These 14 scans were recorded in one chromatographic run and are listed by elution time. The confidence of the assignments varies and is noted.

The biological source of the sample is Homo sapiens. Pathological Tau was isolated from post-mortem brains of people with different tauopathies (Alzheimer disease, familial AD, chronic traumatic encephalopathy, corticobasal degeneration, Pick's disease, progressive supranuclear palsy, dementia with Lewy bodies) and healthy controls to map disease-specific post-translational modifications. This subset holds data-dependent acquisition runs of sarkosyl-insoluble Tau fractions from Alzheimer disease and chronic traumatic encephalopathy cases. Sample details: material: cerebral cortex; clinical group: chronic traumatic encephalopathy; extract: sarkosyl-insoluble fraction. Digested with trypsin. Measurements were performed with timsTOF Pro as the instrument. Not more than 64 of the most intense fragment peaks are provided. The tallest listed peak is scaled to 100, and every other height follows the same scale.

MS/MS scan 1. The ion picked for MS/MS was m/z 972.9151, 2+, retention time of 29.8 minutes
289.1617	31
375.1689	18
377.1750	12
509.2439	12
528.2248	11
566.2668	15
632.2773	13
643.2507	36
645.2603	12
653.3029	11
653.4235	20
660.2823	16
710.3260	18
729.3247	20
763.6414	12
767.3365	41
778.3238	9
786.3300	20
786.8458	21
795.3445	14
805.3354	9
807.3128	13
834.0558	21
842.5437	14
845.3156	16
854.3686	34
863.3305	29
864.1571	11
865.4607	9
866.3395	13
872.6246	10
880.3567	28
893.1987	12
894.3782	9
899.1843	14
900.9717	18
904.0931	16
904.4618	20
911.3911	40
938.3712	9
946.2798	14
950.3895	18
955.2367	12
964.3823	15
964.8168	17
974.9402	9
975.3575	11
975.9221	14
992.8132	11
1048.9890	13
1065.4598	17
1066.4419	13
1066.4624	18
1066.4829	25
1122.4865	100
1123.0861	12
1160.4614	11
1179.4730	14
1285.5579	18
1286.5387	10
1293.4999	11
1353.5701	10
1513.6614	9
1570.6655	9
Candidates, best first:
1) GGPYGGGNYGPGGSGGSGGYGGR (confidence 99%)
Monoisotopic mass: 1943.8147 Da
Error: +0.5 ppm
Matched intensity: 53%
Neutral mass: 1943.816 Da
Peak assignments:
- 1122.4865: y14
- 767.3365: y9
- 911.3911: y11
- 643.2507: b8-17
- 854.3686: y10
- 289.1617: y3
- 863.3305: b10-17
- 880.3567: b10
- 950.3895: y12-18
- 1066.4624: y13 isotope
- 710.3260: y8
- 375.1689: b4
- 1285.5579: y15
- 1065.4598: y13
- 660.2823: b8
- 566.2668: y6
- 964.3823: prec-17^2+
- 632.2773: a8
- 509.2439: y5
- 1160.4614: b14-18
- 528.2248: b7-18
- 653.3029: y7
- 1513.6614: y18
- 894.3782: y11-17
- 805.3354: b9-18
- 1570.6655: y19

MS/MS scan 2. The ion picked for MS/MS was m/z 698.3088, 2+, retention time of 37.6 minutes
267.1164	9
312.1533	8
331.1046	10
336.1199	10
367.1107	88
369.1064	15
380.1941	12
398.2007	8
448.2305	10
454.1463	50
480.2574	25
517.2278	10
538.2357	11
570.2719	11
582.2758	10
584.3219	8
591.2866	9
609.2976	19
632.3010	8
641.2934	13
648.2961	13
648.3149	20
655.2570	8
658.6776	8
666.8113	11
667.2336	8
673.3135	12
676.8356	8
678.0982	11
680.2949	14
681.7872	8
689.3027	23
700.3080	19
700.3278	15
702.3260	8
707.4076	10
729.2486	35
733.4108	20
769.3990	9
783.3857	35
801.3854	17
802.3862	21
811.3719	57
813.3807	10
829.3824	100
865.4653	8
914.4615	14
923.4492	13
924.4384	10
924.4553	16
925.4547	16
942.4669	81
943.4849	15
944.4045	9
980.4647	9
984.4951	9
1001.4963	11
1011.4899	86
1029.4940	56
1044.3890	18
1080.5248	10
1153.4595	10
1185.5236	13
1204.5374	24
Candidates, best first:
1) ELAGHTGYLSC[Propionamide]C[Propionamide] (confidence 90%)
Monoisotopic mass: 1394.5959 Da
Error: +5.1 ppm
Matched intensity: 53%
Neutral mass: 1394.603 Da
Peak assignments:
- 829.3824: b8
- 367.1107: y2
- 1011.4899: b10-18
- 942.4669: b9
- 811.3719: b8-18
- 1029.4940: b10
- 454.1463: y3
- 689.3027: prec-18^2+
- 648.3149: b7-18
- 609.2976: b6
- 801.3854: a8
- 925.4547: b9-18 isotope
- 924.4553: b9-18
- 1185.5236: b11-18
- 538.2357: int YLSC[Propionamide]
- 1153.4595: y10
- 591.2866: b6-18

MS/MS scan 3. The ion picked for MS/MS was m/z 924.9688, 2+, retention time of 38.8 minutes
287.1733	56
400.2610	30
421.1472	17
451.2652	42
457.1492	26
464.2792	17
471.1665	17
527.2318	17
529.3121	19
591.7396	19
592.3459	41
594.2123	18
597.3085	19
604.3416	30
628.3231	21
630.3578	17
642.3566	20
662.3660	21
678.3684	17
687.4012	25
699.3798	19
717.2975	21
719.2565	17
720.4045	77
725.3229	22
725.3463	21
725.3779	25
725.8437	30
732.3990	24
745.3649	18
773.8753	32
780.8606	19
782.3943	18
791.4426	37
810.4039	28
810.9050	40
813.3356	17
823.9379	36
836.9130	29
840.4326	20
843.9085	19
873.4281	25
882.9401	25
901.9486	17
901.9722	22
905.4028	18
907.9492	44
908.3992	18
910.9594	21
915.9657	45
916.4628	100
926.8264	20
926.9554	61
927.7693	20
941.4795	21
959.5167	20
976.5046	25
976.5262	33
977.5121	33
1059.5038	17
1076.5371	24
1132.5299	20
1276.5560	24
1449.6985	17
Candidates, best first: unidentified
Neutral mass: 1847.923 Da

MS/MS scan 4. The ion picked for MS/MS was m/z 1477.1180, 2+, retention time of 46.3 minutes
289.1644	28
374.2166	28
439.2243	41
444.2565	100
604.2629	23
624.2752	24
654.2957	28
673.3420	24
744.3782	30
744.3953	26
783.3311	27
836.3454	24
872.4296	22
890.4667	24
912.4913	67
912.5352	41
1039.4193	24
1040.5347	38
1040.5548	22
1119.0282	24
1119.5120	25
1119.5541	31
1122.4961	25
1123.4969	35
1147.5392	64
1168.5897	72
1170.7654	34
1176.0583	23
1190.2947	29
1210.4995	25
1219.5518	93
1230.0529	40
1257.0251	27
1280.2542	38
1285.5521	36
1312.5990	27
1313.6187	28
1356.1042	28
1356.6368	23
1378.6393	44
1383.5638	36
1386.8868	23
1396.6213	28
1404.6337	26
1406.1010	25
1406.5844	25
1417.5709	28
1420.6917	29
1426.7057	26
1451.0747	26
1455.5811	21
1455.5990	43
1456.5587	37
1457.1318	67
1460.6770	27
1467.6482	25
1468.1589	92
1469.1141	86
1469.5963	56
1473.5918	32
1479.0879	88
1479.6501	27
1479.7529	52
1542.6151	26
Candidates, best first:
1) SGNFGGSRN[Deamidated]MGGPYGGGNYGPGGSGGSGGYGGR (confidence 25%)
2) SGN[Deamidated]FGGSRNMGGPYGGGNYGPGGSGGSGGYGGR (confidence 20%)
Neutral mass: 2952.221 Da
Peak assignments (best match):
- 1285.5521: y15
- 1383.5638: b14
- 1123.4969: y14 isotope
- 289.1644: y3
- 1122.4961: y14

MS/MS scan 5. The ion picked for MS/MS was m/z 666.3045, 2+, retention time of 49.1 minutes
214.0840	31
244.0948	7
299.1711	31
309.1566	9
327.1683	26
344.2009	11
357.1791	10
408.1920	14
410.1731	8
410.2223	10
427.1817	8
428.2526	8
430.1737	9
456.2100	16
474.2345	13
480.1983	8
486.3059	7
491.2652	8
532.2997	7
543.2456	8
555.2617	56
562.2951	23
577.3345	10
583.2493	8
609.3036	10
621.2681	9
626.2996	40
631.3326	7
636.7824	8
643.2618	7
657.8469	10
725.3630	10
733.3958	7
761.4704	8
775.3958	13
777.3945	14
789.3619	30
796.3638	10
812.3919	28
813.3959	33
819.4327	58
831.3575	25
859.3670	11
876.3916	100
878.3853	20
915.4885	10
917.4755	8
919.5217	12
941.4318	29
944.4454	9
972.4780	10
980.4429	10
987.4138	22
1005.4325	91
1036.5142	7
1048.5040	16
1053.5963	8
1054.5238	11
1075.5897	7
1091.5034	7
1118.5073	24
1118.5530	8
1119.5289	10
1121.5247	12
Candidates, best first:
1) [Formyl]-NALESYAFNM[Oxidation]K (confidence 90%)
Monoisotopic mass: 1330.5864 Da
Error: +6.1 ppm
Matched intensity: 51%
Neutral mass: 1330.594 Da
Peak assignments:
- 876.3916: y7
- 1005.4325: y8
- 555.2617: y4
- 626.2996: y5
- 214.0840: b2
- 299.1711: a3
- 789.3619: y6
- 812.3919: y7-64
- 327.1683: b3
- 1118.5073: y9
- 987.4138: y8-18
- 456.2100: b4
- 408.1920: y3
- 859.3670: y7-17
- 1054.5238: y9-64
- 725.3630: y6-64
- 309.1566: b3-18
- 543.2456: b5
- 491.2652: y4-64

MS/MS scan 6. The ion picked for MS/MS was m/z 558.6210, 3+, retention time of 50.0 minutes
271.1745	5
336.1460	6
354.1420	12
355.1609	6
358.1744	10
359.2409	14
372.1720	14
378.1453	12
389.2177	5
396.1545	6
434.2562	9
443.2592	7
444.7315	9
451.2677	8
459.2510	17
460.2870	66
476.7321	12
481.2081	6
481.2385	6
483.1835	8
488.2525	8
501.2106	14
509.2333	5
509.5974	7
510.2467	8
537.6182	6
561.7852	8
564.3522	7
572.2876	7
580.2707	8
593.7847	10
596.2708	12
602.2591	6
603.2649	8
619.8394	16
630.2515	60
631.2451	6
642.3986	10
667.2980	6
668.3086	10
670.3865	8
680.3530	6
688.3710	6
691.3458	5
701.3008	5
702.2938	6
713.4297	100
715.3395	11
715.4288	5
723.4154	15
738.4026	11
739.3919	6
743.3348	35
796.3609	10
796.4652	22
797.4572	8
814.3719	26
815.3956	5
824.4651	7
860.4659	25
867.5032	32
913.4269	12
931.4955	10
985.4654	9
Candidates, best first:
1) FSHEEIAM[Oxidation]AT[Dehydrated]VTALR (confidence 90%)
Monoisotopic mass: 1672.8243 Da
Error: +10.1 ppm
Matched intensity: 58%
Neutral mass: 1672.841 Da
Peak assignments:
- 713.4297: y7
- 460.2870: y4
- 630.2515: b5
- 743.3348: b6
- 867.5032: y9-64
- 814.3719: b7
- 860.4659: y8
- 796.4652: y8-64
- 501.2106: b4
- 359.2409: y3
- 354.1420: int SHE
- 715.3395: a6
- 796.3609: b7-18
- 931.4955: y9
- 642.3986: y6
- 483.1835: int SHEE
- 443.2592: y4-17
- 602.2591: a5
- 396.1545: int HEE
- 481.2081: b8^2+
- 509.2333: int HEEI
- 271.1745: y2-17

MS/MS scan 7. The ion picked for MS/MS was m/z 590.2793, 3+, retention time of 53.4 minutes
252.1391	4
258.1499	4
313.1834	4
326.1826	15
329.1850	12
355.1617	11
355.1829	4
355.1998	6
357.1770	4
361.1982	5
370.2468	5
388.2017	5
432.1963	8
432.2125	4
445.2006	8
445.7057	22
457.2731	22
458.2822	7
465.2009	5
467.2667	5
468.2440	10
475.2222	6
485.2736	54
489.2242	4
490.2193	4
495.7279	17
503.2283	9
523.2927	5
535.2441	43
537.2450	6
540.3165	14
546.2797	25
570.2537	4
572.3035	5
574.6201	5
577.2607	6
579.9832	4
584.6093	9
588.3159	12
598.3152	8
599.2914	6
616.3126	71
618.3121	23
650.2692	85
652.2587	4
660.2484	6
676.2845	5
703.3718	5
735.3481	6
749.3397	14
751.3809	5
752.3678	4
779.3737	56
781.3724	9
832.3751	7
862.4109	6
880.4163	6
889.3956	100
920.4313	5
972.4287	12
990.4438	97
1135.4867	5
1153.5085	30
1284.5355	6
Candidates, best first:
1) KGADIMYTGT[Dehydrated]VDC[Propionamide]WR (confidence 90%)
Monoisotopic mass: 1767.8073 Da
Error: +5.0 ppm
Matched intensity: 72%
Neutral mass: 1767.816 Da
Peak assignments:
- 889.3956: y7
- 990.4438: y8
- 650.2692: y4
- 616.3126: b6
- 779.3737: b7
- 485.2736: b5
- 535.2441: y3
- 1153.5085: y9
- 457.2731: a5
- 495.7279: y8^2+
- 749.3397: y5
- 972.4287: y8-18
- 588.3159: a6
- 355.1617: b4-17
- 468.2440: b5-17
- 432.1963: b8-17^2+
- 445.2006: y7^2+
- 832.3751: y6
- 880.4163: b8
- 599.2914: b6-17
- 862.4109: b8-18
- 577.2607: y9^2+
- 1284.5355: y10
- 467.2667: b5-18
- 751.3809: a7
- 1135.4867: y9-18
- 361.1982: y2
- 357.1770: int GADI

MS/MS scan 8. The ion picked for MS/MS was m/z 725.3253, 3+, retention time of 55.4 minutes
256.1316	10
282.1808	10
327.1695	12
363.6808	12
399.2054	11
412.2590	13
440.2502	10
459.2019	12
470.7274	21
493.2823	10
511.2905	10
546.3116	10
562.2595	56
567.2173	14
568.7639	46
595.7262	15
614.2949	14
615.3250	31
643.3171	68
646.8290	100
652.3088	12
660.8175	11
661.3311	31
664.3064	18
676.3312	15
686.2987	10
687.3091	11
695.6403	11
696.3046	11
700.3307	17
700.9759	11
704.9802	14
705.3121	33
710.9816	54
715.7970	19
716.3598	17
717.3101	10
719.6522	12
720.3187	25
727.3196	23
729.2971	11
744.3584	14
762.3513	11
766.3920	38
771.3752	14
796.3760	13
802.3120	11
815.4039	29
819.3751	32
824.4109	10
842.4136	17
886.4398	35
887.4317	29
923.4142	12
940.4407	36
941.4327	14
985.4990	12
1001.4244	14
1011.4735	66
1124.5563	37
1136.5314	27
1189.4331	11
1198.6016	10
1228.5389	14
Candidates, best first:
1) RGTGGVDTAAVGGVFDVSNADR with an iron(III) ion in place of three protons (+52.911 Da) (unlocalised) (confidence 40%)
Neutral mass: 2172.954 Da
Peak assignments:
- 643.3171: b7
- 562.2595: y5
- 886.4398: b10
- 615.3250: a7
- 661.3311: y6
- 815.4039: b9
- 715.7970: y14^2+
- 744.3584: b8
- 985.4990: b11
- 719.6522: prec-17^3+
- 363.6808: b8-18^2+
- 399.2054: b9-18^2+
- 1189.4331: y11
- 1198.6016: b14
- 256.1316: b6-17^2+

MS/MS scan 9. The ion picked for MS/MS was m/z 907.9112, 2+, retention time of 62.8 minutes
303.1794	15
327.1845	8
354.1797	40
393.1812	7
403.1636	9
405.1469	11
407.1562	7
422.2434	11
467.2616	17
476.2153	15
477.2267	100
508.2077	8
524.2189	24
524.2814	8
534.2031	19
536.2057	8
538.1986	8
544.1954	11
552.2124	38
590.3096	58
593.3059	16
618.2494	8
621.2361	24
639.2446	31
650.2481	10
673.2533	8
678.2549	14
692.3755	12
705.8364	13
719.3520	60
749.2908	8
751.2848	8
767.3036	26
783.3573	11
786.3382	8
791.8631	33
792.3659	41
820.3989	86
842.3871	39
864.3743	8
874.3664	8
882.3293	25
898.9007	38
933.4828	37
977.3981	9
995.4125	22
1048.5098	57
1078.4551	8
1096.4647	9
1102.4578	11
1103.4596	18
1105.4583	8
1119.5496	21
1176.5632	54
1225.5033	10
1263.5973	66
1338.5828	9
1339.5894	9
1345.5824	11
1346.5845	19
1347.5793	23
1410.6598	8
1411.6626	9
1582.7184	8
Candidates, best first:
1) MTN[Deamidated]GFSGADLTEIC[Propionamide]QR (confidence 98%)
Monoisotopic mass: 1813.7975 Da
Error: +5.7 ppm
Matched intensity: 76%
Neutral mass: 1813.808 Da
Peak assignments:
- 477.2267: y3
- 820.3989: y6
- 1263.5973: y11
- 719.3520: y5
- 590.3096: y4
- 1048.5098: y8
- 1176.5632: y10
- 792.3659: y14^2+ isotope
- 842.3871: y15^2+
- 898.9007: prec-18^2+
- 552.2124: b5
- 933.4828: y7
- 791.8631: y14^2+
- 639.2446: b6
- 767.3036: b8
- 882.3293: b9
- 524.2189: a5
- 621.2361: b6-18
- 995.4125: b10
- 1119.5496: y9
- 534.2031: b5-18
- 303.1794: y2
- 678.2549: b7-18
- 705.8364: y12^2+
- 405.1469: b4
- 783.3573: y14-17^2+
- 1225.5033: b12
- 1338.5828: b13
- 1339.5894: b13 isotope
- 1096.4647: b11
- 977.3981: b10-18
- 1411.6626: y12 isotope
- 749.2908: b8-18
- 1582.7184: y14
- 1078.4551: b11-18
- 1410.6598: y12
- 407.1562: int N[Deamidated]GFS

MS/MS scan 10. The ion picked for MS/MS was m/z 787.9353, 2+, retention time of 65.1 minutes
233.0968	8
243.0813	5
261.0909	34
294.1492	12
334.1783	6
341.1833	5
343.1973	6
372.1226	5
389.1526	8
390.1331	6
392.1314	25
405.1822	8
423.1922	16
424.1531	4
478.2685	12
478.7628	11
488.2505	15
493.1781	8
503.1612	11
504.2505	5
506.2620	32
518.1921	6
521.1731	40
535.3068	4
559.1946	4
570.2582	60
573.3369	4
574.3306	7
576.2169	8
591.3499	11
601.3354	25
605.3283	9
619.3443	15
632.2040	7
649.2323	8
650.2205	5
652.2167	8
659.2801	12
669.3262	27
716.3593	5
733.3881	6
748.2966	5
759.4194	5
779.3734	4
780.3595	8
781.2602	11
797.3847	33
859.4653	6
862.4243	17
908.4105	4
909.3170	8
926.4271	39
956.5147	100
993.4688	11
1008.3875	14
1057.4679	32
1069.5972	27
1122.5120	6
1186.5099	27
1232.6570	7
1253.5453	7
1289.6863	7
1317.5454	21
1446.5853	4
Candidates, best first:
1) ATLGYLPTQQDVLR (confidence 90%)
Monoisotopic mass: 1573.8464 Da
Error: +6.1 ppm
Matched intensity: 31%
Neutral mass: 1573.856 Da
Peak assignments:
- 956.5147: y8
- 506.2620: b5
- 1069.5972: y9
- 601.3354: b6-18
- 488.2505: b5-18
- 619.3443: b6
- 478.2685: a5
- 591.3499: a6
- 478.7628: y8^2+
- 1232.6570: y10
- 1289.6863: y11
- 334.1783: int LGY
- 343.1973: b4
- 859.4653: y7
- 535.3068: y9^2+

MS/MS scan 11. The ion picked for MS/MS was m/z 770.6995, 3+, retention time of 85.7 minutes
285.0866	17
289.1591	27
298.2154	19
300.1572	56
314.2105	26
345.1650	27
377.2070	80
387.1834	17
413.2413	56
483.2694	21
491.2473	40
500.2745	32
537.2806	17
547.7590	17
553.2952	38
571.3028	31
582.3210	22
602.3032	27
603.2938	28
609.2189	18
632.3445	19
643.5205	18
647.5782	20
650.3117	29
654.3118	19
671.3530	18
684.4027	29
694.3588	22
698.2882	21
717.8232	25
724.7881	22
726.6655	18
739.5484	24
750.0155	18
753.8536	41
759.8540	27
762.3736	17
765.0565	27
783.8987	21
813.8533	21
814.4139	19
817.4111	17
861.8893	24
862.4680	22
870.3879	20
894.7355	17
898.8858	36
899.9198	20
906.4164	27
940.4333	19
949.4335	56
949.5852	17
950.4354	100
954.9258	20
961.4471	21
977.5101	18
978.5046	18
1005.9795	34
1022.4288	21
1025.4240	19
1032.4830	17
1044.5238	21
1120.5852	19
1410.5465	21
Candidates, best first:
1) DALLSALSIQNYHLEC[Trioxidation]NETK (confidence 30%)
Neutral mass: 2309.077 Da
Peak assignments:
- 377.2070: y3
- 949.4335: y16^2+
- 413.2413: b4
- 300.1572: b3
- 491.2473: y4
- 553.2952: b6-18
- 1005.9795: y17^2+
- 500.2745: b5
- 571.3028: b6
- 684.4027: b7
- 314.2105: int LLS
- 861.8893: y14-17^2+
- 813.8533: y13^2+
- 870.3879: y14^2+
- 298.2154: int ALL
- 940.4333: y16-18^2+

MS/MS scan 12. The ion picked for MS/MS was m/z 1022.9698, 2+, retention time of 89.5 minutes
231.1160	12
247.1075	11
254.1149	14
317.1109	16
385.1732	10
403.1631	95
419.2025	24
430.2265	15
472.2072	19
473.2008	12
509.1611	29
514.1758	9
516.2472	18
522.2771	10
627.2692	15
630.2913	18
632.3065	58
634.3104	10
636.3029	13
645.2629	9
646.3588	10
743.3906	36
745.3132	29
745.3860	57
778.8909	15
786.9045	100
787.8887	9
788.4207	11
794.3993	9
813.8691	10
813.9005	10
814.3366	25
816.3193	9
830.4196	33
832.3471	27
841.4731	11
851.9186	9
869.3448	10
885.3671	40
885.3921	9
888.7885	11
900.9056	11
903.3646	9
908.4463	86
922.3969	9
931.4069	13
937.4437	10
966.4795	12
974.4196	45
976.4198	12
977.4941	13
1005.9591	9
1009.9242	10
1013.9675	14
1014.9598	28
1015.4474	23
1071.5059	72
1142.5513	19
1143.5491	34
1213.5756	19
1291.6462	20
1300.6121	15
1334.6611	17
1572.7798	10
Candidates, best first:
1) [Glu->pyro-Glu]-EYQLNDSAAYYLNDLDR (confidence 75%)
Neutral mass: 2043.925 Da
Peak assignments:
- 403.1631: b3
- 908.4463: y7
- 1071.5059: y8
- 632.3065: y5
- 745.3860: y6
- 974.4196: b9
- 885.3671: b8-18
- 745.3132: b6
- 832.3471: b7
- 814.3366: b7-18
- 1142.5513: y9
- 1213.5756: y10
- 516.2472: b4
- 630.2913: b5
- 317.1109: int NDS
- 1300.6121: y11
- 1013.9675: prec-18^2+
- 247.1075: a2

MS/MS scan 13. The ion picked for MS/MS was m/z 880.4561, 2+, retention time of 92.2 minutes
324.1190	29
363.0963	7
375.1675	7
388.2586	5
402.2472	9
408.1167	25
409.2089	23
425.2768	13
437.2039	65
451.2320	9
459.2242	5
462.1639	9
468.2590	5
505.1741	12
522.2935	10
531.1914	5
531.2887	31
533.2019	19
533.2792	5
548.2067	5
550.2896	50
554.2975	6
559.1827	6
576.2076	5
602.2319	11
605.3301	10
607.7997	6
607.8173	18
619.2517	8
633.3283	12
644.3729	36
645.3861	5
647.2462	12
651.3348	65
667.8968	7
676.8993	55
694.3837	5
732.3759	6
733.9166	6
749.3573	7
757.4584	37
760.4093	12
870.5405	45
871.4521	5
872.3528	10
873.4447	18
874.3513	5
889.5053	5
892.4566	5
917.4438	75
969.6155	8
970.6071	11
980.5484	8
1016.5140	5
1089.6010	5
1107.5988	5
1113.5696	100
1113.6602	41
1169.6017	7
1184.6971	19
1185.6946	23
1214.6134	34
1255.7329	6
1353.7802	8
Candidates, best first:
1) AC[Trioxidation]ANPAAGSVILLENLR (confidence 85%)
Monoisotopic mass: 1758.8934 Da
Error: +2.4 ppm
Matched intensity: 36%
Neutral mass: 1758.898 Da
Peak assignments:
- 676.8993: y13^2+
- 870.5405: y7
- 1113.6602: y10
- 757.4584: y6
- 644.3729: y5
- 531.2887: y4
- 408.1167: b4
- 1185.6946: y11 isotope
- 1184.6971: y11
- 647.2462: b7
- 505.1741: b5
- 872.3528: b10-18
- 402.2472: y3
- 619.2517: a7
- 969.6155: y8
- 667.8968: y13-18^2+
- 559.1827: b6-17
- 733.9166: y14^2+
- 1255.7329: y12
- 576.2076: b6
- 871.4521: prec-18^2+

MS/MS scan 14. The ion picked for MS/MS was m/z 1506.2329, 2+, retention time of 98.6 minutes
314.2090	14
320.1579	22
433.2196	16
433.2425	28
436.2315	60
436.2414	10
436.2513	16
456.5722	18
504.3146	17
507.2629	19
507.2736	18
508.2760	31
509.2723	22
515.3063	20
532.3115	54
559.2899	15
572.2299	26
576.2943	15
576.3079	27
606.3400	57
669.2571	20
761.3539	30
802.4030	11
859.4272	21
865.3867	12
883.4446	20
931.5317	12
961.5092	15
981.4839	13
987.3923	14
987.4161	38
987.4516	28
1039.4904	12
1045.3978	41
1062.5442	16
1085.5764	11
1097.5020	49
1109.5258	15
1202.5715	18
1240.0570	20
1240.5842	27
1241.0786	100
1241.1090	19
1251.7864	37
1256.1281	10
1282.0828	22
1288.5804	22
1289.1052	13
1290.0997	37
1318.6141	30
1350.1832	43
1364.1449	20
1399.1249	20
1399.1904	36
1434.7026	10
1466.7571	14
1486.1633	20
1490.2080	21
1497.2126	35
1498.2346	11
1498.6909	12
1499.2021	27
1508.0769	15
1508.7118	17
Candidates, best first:
1) ITAFVPN[Deamidated]DGC[Propionamide]LNFIEENDEVLVAGFGR (confidence 50%)
2) ITAFVPNDGC[Propionamide]LN[Deamidated]FIEENDEVLVAGFGR (confidence 10%)
Neutral mass: 3010.451 Da
Peak assignments (best match):
- 436.2315: y4
- 606.3400: y6
- 532.3115: b5
- 1290.0997: y23^2+
- 1497.2126: prec-18^2+
- 433.2425: b4
- 1240.5842: y22^2+
- 320.1579: int TAF
- 859.4272: b8
- 507.2629: y5
- 504.3146: a5
- 1062.5442: y10
- 1039.4904: y18-18^2+
- 1434.7026: y13